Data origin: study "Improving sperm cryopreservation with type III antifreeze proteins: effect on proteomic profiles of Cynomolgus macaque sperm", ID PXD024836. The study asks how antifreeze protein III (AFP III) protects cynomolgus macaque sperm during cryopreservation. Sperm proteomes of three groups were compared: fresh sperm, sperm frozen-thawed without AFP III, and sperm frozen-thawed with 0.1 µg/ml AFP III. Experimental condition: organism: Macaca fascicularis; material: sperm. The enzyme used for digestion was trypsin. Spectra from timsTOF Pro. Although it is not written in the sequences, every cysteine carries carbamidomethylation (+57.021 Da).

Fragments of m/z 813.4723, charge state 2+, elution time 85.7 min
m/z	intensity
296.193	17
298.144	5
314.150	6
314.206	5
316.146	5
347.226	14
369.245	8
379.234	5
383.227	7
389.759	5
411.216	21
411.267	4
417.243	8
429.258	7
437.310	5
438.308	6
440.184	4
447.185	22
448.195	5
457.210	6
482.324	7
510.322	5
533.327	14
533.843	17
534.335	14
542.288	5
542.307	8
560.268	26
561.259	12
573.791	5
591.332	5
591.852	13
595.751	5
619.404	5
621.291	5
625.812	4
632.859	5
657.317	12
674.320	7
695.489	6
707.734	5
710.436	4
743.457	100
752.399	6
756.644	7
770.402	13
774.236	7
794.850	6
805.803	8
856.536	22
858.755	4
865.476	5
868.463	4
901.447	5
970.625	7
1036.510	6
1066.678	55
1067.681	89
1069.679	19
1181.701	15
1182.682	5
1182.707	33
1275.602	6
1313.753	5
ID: LSLMDPLLPLSVLSK 99%
Molecular formula: C75H132N16O21S | Error: -10.6 ppm | Matched intensity: 47% | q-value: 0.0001 | Observed mass: 1624.930 Da | Order taken from the database: L1-L3, P9-L10, S11-V12, L13-K15
Fragment annotation:
ion	m/z
y7	743.46
y10	1066.68
b5	560.27
int. SLMD	447.19
y8	856.54
b3-H2O	296.19
y10++	533.84
y11	1181.70
y3	347.23
y5	533.33
b7	770.40
b6	657.32
y4-NH3	429.26
int. LMDP	457.21
b7-H2O	752.40
b8-H2O	865.48
int. LLPL	437.31
int. PLSVL	510.32
b3	314.21